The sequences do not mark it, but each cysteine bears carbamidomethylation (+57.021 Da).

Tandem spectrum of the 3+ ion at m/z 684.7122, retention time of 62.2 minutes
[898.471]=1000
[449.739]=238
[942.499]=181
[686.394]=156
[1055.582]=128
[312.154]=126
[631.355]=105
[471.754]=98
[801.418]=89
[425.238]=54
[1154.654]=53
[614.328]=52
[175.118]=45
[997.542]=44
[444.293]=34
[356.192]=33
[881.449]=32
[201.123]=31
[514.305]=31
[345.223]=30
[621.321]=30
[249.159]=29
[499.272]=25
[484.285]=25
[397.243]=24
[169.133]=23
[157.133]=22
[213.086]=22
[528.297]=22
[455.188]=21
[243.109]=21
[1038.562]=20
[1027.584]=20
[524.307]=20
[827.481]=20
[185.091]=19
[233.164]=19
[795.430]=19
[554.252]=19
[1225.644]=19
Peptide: FKQNLPVDIVPDNQVAVR (near certain, 99%)
Modifications: none
Elemental formula: C92H150N26O27
Precursor error: -0.8 ppm
Cleavages seen: 10 of 17
Precursor neutral mass: 2051.115 Da
Ion assignments: 175.118: y1, 185.091: int(PD-CO), 213.086: int(PD), 243.109: int(QN), 312.154: int(PVD), 345.223: y3, 356.192: b6-NH3^2+, 425.238: int(LPVD), 444.293: y4, 449.739: y8^2+, 455.188: int(PDNQ), 471.754: b8^2+, 484.285: int(KQNL), 499.272: y9^2+, 524.307: int(PVDIV), 528.297: b9^2+, 554.252: int(PDNQV), 614.328: b5-NH3, 631.355: b5, 686.394: y6, 801.418: y7, 827.481: b7, 881.449: y8-NH3, 898.471: y8, 942.499: b8, 997.542: y9, 1027.584: a9, 1038.562: b9-NH3, 1055.582: b9, 1154.654: b10, 1225.644: y11

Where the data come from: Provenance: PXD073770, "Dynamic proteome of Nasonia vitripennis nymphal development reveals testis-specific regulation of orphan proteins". Source organism: Nasonia vitripennis. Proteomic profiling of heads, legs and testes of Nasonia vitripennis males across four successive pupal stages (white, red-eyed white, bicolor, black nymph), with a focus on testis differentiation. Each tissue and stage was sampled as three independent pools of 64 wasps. Proteins were cut into peptides with trypsin. The instrument used was Q Exactive HF.